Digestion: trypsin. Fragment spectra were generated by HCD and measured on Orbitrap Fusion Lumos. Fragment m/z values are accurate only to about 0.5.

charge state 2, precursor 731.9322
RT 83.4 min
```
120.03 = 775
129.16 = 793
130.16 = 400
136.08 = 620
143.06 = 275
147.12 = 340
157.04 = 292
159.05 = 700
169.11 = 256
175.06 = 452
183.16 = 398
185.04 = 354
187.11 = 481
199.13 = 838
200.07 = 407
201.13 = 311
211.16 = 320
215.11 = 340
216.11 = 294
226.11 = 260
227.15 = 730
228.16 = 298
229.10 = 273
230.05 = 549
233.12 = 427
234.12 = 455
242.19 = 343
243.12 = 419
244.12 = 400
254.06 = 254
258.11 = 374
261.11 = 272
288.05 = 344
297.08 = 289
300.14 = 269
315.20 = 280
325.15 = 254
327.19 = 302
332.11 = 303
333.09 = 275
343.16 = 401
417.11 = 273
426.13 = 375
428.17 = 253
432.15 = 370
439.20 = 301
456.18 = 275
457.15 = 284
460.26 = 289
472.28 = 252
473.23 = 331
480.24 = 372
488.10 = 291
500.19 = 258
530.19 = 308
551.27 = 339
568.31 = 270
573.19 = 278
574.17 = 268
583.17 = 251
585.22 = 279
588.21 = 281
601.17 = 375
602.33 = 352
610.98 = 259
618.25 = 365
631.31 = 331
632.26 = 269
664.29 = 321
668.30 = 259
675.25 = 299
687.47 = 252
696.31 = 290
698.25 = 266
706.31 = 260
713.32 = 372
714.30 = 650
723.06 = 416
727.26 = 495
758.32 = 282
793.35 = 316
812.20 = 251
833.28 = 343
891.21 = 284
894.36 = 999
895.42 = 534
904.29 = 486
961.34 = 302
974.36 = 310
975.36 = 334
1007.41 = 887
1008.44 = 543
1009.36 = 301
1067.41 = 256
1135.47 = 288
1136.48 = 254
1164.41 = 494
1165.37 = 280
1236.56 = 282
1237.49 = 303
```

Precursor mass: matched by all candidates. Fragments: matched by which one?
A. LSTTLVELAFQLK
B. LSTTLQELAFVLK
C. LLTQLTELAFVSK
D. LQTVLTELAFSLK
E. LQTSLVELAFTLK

Best fit: C
The number of matched b and y ions is 4 for A, 4 for B, 15 for C, 5 for D and 5 for E.

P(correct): 99%
Labelled peaks: 147.12 = y1 | 234.12 = y2 | 480.24 = y4 | 551.27 = y5 | 664.29 = y6 | 793.35 = y7 | 894.36 = y8 | 1007.41 = y9 | 1135.47 = y10 | 568.31 = y10(2+) | 1236.56 = y11 | 675.25 = y12(2+) | 227.15 = b2 | 456.18 = b4 | 315.20 = y3-H2O | 199.13 = a2 | 300.14 = a3 | 428.17 = a4 | 723.06 = precursor-H2O(2+) | 120.03 = imm F | 895.42 = y8 M+1 | 1008.44 = y9 M+1 | 1136.48 = y10 M+1